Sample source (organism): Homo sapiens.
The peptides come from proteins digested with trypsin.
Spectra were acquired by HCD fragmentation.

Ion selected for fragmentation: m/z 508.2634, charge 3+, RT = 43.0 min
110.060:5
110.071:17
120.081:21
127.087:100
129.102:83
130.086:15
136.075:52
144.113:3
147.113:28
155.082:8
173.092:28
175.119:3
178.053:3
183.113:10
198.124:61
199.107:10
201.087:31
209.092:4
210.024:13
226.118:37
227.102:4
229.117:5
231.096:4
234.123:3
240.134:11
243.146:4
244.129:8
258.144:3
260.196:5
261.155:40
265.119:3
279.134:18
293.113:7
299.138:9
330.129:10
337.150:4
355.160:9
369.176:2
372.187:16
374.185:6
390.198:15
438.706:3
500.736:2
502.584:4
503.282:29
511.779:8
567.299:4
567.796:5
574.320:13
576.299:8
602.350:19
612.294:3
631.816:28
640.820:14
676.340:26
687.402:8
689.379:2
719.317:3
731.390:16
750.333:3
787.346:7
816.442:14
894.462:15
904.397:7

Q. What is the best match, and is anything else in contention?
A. (carb)-KAEEKYEVLENK
Reliability: firm
Not ruled out: none found

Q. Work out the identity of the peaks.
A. y1+ 147.113 | y2+ 261.155 | y3+ 390.198 | y4+ 503.282 | y5+ 602.350 | y6+ 731.390 | y7+ 894.462 | y8++ 511.779 | y9++ 576.299 | y10++ 640.820 | y11++ 676.340 | b2+ 243.146 | b3+ 372.187 | b9++ 567.299 | b10++ 631.816 | y1-H2O+ 129.102 | y1-NH3+ 130.086 | y2-NH3+ 244.129 | b2-NH3+ 226.118 | b3-NH3+ 355.160 | b5-NH3+ 612.294 | b7-NH3+ 904.397 | a1+ 144.113 | precursor-NH3+++ 502.584 | int(AE-CO) 173.092 | int(AE) 201.087 | int(EV) 229.117 | int(EK-H2O) 240.134 | int(EK) 258.144 | int(YE-CO) 265.119 | int(YE) 293.113 | int(AEE) 330.129 | imm(Y) 136.075 | b9++ 13C 567.796

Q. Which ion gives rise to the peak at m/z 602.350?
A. m/z 602.350 is assigned as y5+, that is, the last 5 residues (VLENK), charge 1+.